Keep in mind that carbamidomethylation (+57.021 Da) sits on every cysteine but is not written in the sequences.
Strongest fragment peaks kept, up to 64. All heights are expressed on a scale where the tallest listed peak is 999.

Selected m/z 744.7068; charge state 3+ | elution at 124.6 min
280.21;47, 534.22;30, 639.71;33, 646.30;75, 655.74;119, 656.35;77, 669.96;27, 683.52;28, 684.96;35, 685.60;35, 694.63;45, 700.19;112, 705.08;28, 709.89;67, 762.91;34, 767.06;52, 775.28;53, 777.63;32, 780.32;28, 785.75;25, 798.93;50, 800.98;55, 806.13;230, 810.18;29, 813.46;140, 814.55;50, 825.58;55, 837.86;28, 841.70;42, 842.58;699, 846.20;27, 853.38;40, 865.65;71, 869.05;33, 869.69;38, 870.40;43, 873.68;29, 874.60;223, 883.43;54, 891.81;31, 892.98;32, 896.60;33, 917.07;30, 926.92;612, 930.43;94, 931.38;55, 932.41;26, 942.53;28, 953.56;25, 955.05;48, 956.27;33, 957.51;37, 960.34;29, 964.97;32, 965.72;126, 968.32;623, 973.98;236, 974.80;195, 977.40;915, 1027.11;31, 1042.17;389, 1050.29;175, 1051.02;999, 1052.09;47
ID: DGLSIDDLIRHNFQGGLTFN (99%)
Elemental formula: C98H150N28O32
Precursor mass error: +0.7 ppm
Explained intensity: 38%
Protein match: Inosine-5'-monophosphate dehydrogenase (gua1, O14344)
Neutral mass: 2231.099 Da
Peak labels:
y2: 280.21
y8: 883.43
y16^2: 930.43
y17^2: 973.98
b9: 942.53
b17^2: 926.92
b18^2: 977.40
b19^2: 1051.02

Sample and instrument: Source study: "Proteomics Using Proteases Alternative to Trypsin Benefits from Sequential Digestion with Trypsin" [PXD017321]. The sample comes from Schizosaccharomyces pombe OY26. Recorded with CID fragmentation (instrument: LTQ Orbitrap Elite). Fragment masses are of low resolution, good to about 0.5 m/z.